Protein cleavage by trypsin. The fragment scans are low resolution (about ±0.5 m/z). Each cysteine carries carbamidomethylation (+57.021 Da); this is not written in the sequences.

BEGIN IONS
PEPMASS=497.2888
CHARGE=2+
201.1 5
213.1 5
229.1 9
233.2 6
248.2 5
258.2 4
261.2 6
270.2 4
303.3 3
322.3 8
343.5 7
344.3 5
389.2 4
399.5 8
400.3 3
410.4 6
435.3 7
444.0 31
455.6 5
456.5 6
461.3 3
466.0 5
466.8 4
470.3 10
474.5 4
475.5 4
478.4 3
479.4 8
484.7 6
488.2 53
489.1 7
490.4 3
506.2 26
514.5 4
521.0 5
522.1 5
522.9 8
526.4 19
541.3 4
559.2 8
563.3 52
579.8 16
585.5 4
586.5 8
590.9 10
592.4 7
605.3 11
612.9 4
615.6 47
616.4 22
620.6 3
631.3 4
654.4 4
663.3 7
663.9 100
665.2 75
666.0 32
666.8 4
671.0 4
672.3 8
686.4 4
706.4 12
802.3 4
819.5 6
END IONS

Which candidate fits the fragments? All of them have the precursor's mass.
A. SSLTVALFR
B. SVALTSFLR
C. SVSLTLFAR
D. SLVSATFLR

Selected: A, SSLTVALFR. b and y ions matched to peaks: 12 for A, 7 for B, 3 for C and 5 for D.

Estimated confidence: almost certain
Ion assignments: 270.2 [b3-H2O], 322.3 [y2], 389.2 [b4], 435.3 [y3], 470.3 [b5-H2O], 506.2 [y4], 541.3 [b6-H2O], 559.2 [b6], 605.3 [y5], 654.4 [b7-H2O], 672.3 [b7], 706.4 [y6]